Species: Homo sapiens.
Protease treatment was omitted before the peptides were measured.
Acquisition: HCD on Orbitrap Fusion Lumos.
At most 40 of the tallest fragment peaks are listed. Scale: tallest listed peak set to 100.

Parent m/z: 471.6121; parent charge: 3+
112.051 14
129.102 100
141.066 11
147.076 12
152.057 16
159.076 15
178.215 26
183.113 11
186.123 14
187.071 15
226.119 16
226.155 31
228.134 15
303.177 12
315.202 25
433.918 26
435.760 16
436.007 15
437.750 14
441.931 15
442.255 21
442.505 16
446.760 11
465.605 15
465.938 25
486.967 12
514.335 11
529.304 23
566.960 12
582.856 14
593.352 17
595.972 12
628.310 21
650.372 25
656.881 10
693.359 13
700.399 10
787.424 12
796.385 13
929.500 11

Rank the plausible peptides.
LNKKAASGEAKPKA 0.99

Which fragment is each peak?
b2 228.134; y3 315.202; y13(3+) 433.918; parent-18(3+) 465.605; parent-17(3+) 465.938; y5 514.335; y11(2+) 529.304; y12(2+) 593.352; y13(2+) 650.372; y7 700.399; y8 787.424; y10 929.500